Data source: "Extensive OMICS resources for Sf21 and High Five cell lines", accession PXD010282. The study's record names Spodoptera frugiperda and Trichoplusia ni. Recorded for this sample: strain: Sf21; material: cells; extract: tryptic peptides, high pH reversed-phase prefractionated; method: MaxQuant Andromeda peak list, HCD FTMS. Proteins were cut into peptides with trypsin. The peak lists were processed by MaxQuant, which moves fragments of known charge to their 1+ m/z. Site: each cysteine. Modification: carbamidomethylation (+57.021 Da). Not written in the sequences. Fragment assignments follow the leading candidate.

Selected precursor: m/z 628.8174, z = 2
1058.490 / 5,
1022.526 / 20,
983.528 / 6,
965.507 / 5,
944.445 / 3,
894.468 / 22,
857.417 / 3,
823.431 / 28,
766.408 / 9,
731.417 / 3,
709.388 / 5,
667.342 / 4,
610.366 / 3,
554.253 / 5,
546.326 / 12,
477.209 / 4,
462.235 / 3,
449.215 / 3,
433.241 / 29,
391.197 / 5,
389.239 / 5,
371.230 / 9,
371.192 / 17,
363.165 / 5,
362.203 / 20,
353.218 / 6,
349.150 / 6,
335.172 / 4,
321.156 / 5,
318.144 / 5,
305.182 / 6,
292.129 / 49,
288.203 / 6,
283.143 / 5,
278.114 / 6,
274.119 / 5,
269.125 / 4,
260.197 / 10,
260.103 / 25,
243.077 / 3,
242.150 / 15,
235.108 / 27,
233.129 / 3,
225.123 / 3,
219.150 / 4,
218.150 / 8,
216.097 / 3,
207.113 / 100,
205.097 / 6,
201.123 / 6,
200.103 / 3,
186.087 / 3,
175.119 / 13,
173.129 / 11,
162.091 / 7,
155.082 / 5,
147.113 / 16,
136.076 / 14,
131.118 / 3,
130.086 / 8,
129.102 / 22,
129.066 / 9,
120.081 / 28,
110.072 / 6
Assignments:
120.08,immonium F
129.07,internal GA
129.10,y1-H2O
130.09,y1-NH3
136.08,immonium Y
147.11,y1
186.09,internal AGG
200.10,internal GAA
201.12,y2-NH3
205.10,internal FG
207.11,a2
216.10,internal AGS
218.15,y2
235.11,b2
242.15,internal IAG
274.12,b3-H2O
278.11,internal GGY
292.13,b3
305.18,y3
335.17,a4
349.15,internal AGGY
362.20,y4
363.17,b4
391.20,internal GGYI
433.24,y5
546.33,y6
709.39,y7
766.41,y8
823.43,y9
894.47,y10
965.51,y11
1022.53,y12
Peptide call: SFGAAGGYIAGSAK - 0.99
Modified residues: none
Formula: C56H85N15O18
Theoretical neutral mass: 1255.6197 Da
Precursor mass error: +0.4 ppm
Intensity explained: 72%
Cleavages seen: 12 of 13
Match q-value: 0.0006
Protein: serine C-palmitoyltransferase (LOC126912674, A0A9R0EAU7)
Order not fixed by the main ion series: S1-F2